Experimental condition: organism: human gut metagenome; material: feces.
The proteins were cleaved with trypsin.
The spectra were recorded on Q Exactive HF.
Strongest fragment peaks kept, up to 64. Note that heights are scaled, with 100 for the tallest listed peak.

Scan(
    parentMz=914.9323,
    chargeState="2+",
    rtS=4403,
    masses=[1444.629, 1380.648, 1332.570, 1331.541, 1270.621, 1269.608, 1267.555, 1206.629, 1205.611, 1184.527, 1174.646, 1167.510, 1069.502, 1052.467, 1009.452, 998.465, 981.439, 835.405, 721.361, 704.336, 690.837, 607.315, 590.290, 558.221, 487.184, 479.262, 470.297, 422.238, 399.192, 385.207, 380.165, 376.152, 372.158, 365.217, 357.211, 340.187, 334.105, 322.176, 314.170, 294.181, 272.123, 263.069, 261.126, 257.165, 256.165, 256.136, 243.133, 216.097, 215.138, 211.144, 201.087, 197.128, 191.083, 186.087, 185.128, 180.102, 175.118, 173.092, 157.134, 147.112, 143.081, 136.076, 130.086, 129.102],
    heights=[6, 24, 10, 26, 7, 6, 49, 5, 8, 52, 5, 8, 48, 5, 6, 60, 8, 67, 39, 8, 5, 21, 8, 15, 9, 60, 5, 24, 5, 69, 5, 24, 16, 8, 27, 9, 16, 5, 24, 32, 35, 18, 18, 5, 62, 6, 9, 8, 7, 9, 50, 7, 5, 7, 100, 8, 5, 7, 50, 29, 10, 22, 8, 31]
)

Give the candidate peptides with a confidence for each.
LAAEIM(ox)DAYNNQGGAFK (confidence 99%)

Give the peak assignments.
129.102: y1-H2O+, 130.086: y1-NH3+, 136.076: imm(Y), 143.081: internal-AA, 147.112: y1+, 157.134: a2+, 173.092: internal-AE-CO, 185.128: b2+, 186.087: internal-QG, 201.087: internal-AE, 215.138: internal-EI-CO, 243.133: internal-EI, 256.165: b3+, 257.165: b3+ M+1, 261.126: internal-IM(ox), 263.069: internal-M(ox)D, 272.123: internal-AAE, 294.181: y2+, 314.170: internal-AEI, 334.105: internal-M(ox)DA, 357.211: a4+, 365.217: y3+, 376.152: internal-IM(ox)D, 385.207: b4+, 422.238: y4+, 479.262: y5+, 590.290: y6-NH3+, 607.315: y6+, 704.336: y7-NH3+, 721.361: y7+, 835.405: y8+, 981.439: y9-NH3+, 998.465: y9+, 1052.467: y10-NH3+, 1069.502: y10+, 1167.510: y11-NH3+, 1184.527: y11+, 1267.555: y12-CH4SO+, 1332.570: b12-H2O+, 1380.648: y13-CH4SO+

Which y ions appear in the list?
y1, y2, y3, y4, y5, y6, y7, y8, y9, y10 and y11.

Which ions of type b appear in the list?
b2, b3 and b4.